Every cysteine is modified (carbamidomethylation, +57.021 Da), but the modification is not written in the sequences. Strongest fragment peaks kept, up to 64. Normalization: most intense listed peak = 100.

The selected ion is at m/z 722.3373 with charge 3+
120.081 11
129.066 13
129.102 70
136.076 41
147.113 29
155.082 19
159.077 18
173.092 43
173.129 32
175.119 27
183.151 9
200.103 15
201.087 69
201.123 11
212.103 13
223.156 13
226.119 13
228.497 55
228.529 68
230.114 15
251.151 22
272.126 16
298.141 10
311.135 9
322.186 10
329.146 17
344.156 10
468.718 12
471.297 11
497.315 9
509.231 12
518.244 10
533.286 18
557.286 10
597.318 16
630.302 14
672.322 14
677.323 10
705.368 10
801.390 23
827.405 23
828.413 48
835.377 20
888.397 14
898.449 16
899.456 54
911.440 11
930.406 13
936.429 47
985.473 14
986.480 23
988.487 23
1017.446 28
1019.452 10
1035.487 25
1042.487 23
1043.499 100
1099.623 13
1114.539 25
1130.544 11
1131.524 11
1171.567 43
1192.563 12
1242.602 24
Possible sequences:
#1 SLKEEDGEEIVTYDHLCK 99%
Modifications: only the fixed ones
Calculated mass: 2163.9994 Da
Precursor error: -4.3 ppm
Share of listed intensity explained: 26%
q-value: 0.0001
Source protein: Protein Churchill (CHURC1, Q8WUH1)
Position in protein: 45-62
Order not fixed by the main ion series: S1-L2, K3-E8, H15-C17
Fragment matches: 147.11 (y1), 557.29 (y4), 672.32 (y5), 835.38 (y6), 936.43 (y7), 468.72 (y7 2+), 1035.49 (y8), 518.24 (y8 2+), 201.12 (b2), 888.40 (b8), 1017.45 (b9), 509.23 (b9 2+), 129.10 (y1-H2O), 630.30 (y10-H2O 2+), 173.13 (a2), 136.08 (immonium Y)

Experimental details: Sample species: Homo sapiens. Sample details: strain: A549; material: cells. Proteins were proteolysed with trypsin. Fragmentation was carried out by HCD, with Orbitrap Exploris 480 as the instrument.